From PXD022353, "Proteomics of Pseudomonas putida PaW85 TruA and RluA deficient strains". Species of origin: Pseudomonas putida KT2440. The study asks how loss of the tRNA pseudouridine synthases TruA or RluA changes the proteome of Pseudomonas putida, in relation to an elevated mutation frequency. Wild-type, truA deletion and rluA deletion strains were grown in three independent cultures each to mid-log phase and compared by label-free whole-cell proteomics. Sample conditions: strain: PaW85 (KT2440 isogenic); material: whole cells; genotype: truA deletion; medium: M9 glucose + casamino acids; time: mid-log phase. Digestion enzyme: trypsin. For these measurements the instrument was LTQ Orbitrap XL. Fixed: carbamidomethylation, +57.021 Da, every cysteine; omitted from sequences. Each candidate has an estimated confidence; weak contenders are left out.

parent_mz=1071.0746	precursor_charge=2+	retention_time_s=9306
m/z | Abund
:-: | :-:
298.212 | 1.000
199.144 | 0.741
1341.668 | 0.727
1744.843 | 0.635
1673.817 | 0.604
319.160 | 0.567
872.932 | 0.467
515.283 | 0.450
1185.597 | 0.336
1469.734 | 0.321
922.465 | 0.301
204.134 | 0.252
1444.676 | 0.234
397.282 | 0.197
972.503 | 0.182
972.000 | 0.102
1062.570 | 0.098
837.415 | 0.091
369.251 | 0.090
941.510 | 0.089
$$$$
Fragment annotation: 199.144 -> b2, 298.212 -> b3, 369.251 -> internal VVVA, 397.282 -> b4, 837.415 -> y16^2, 872.932 -> y17^2, 922.465 -> y18^2, 941.510 -> y9, 972.000 -> y19^2, 972.503 -> y19^2 M+1, 1185.597 -> y11, 1341.668 -> y13, 1469.734 -> y14, 1673.817 -> y16, 1744.843 -> y17
Proposed peptides:
#1 VVVVAGFQGVDEHGSITTLGR, probability 0.90
Error: +3.3 ppm
Observed mass: 2140.135 Da
Order not fixed by the main ion series: G6-F7, G9-V10, D11-E12, H13-R21